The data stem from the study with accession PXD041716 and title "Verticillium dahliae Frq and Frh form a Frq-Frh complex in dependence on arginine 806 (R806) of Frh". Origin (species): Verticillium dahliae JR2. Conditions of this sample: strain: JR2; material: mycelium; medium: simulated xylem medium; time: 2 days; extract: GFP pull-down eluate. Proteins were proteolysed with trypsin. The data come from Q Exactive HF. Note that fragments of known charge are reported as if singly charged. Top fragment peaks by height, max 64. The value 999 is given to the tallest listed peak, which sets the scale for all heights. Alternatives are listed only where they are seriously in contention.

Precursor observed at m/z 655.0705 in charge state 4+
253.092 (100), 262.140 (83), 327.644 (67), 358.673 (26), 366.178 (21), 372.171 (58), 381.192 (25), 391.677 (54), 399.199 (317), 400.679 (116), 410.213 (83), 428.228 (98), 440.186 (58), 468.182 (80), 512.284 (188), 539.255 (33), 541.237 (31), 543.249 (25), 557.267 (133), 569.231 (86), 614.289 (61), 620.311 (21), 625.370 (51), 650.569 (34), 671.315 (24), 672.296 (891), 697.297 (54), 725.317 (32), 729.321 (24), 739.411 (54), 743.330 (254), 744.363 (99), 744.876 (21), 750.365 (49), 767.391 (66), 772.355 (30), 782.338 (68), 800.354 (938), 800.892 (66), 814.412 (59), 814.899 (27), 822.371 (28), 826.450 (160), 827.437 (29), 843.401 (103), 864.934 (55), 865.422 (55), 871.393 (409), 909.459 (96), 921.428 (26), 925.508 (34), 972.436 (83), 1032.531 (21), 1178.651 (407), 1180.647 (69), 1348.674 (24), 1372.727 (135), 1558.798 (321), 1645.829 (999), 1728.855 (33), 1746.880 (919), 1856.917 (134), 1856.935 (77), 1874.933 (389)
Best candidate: ERAAEDAGATSADH(cam)PGVVSNILHDK, 0.80 / ERAAEDAGATSAD(cam)HPGVVSNILHDK, 0.05
Fragment ions (best match): 253.092 (internal HD) | 262.140 (y2) | 327.644 (b6-18(2+)) | 366.178 (internal LHD) | 372.171 (b7(2+)) | 381.192 (y3-18) | 391.677 (b8-18(2+)) | 399.199 (y3) | 400.679 (b8(2+)) | 410.213 (b4-18) | 428.228 (b4) | 468.182 (internal SADH(cam)) | 512.284 (y4) | 539.255 (b5-18) | 557.267 (b5) | 625.370 (y5) | 650.569 (prec-18(4+)) | 672.296 (b6) | 725.317 (b7-18) | 739.411 (y6) | 743.330 (b7) | 772.355 (a8) | 782.338 (b8-18) | 800.354 (b8) | 814.412 (y15-18(2+)) | 814.899 (y15-17(2+)) | 826.450 (y7) | 843.401 (a9) | 864.934 (y16-18(2+)) | 865.422 (y16-17(2+)) | 871.393 (b9) | 909.459 (y17(2+)) | 925.508 (y8) | 972.436 (b10) | 1178.651 (y11) | 1372.727 (y12) | 1558.798 (y14) | 1645.829 (y15) | 1728.855 (y16-18) | 1746.880 (y16) | 1856.917 (y18-18) | 1874.933 (y18)